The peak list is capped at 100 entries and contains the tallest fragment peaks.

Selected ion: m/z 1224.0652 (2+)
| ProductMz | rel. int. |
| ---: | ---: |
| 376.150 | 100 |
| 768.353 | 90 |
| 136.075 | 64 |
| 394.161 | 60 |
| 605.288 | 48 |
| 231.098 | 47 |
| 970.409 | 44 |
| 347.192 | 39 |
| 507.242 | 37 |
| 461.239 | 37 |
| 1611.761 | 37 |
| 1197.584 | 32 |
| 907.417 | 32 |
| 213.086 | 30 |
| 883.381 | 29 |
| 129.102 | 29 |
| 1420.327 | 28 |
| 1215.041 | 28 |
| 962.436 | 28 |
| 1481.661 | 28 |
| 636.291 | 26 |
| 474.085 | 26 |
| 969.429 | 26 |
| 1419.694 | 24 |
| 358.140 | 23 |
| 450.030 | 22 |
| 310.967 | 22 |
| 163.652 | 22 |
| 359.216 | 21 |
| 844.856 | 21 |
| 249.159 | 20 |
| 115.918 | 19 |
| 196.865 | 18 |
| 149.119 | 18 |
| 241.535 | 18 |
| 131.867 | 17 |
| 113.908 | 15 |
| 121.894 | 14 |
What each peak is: 347.192 [y_3 +AEK] | 461.239 [y_4 +N] | 605.288 [y_6 +SG] | 768.353 [y_7 +Y] | 883.381 [y_8 +N[Deamidated]] | 970.409 [y_9 +S] | 1197.584 [y_11 +KV] | 1611.761 [y_15] | 231.098 [b_2 +ET] | 394.161 [b_3 +Y] | 507.242 [b_4 +L] | 636.291 [b_5 +E] | 129.102 [y_1-H2O] | 962.436 [y_18-NH3^2+] | 213.086 [b_2-H2O] | 376.150 [b_3-H2O] | 136.075 [immonium Y]
Putative peptide: ETYLEAENGKDKVSN[Deamidated]YSGNAEK
Confidence: 98%
Chemical formula: C103H159N27O42; Error: +0.9 ppm; Share of listed intensity explained: 63%; Bonds covered: 12 of 21; Order not shown by the fragments: E1-T2, A6-E7, N8-D11, K12-V13, S17-G18, A20-K22

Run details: The sample was obtained from Prevotella intermedia ATCC 25611 = DSM 20706. Sample conditions: strain: ATCC 25611; medium: brain-heart infusion and tryptic soy broth with hemin, vitamin K and cysteine; time: 24 h growth. The enzyme used for digestion was trypsin. The instrument in this experiment was Orbitrap Fusion Lumos.